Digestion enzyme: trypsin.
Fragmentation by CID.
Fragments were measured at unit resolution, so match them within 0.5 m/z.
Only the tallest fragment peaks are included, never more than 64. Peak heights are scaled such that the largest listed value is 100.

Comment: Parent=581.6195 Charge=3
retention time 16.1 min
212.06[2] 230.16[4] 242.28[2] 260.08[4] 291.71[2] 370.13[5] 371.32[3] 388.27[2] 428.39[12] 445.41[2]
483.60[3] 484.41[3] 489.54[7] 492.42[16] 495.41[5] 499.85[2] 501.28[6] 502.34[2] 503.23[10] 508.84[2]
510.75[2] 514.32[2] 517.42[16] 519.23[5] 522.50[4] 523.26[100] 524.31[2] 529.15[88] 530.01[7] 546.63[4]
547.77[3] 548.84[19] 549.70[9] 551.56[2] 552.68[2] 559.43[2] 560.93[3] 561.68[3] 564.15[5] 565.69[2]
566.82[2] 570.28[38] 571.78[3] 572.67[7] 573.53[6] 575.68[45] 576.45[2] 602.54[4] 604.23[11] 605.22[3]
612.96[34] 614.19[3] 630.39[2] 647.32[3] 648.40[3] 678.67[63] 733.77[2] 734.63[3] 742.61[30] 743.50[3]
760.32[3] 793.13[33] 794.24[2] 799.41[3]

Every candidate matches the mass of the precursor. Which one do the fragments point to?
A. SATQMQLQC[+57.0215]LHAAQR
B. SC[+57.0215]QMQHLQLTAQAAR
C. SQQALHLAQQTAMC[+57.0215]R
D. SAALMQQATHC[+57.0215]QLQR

Result: A, SATQMQLQC[+57.0215]LHAAQR.

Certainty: secure, 99%
Ions assigned: {"b3": 260.08, "b4": 388.27, "y7 2+": 428.39, "y8 2+": 492.42, "b5": 519.23, "y13 3+": 529.15, "y9 2+": 548.84, "precursor-H2O 3+": 575.68, "y10 2+": 612.96, "b6": 647.32, "y11 2+": 678.67, "y12 2+": 742.61, "b7": 760.32, "y13 2+": 793.13}